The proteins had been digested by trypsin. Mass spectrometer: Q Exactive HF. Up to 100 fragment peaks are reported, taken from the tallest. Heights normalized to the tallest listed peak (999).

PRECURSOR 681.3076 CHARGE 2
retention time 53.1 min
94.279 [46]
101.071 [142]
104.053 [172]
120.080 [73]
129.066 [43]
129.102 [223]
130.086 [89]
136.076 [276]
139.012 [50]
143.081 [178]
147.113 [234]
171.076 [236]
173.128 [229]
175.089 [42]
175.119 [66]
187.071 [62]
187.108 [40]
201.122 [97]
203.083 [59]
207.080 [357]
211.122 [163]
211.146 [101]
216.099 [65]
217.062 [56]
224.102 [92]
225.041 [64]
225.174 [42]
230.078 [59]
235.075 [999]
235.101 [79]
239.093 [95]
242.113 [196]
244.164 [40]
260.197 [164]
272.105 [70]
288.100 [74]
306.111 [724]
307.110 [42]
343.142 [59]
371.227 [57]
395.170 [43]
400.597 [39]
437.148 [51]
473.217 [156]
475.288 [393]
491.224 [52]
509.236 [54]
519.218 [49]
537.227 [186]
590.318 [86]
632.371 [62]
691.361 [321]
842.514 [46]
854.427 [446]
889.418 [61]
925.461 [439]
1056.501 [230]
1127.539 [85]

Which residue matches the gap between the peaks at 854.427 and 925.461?
The match is alanine (A): gap 71.034, residue mass 71.037.

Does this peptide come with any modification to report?
Yes, as follows: oxidation on M1.

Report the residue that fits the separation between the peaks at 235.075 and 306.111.
Peak-to-peak difference 71.036; matches alanine (A), residue mass 71.037.

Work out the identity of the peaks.
101.071: immonium Q | 104.053: immonium M | 129.102: y1-H2O | 130.086: y1-NH3 | 136.076: immonium Y | 147.113: y1 | 171.076: b2-CH4SO | 175.089: internal-AM-CO | 203.083: internal-AM | 207.080: a2 | 216.099: internal-SQ | 217.062: b2-H2O | 235.075: b2 | 242.113: b3-CH4SO | 260.197: y2 | 288.100: b3-H2O | 306.111: b3 | 371.227: y3-NH3 | 437.148: b4 | 475.288: y4 | 590.318: y5 | 691.361: y6 | 854.427: y7 | 925.461: y8 | 1056.501: y9 | 1127.539: y10

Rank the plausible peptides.
M(ox)SAMAYTDSQLK
Confidence: near certain, 99%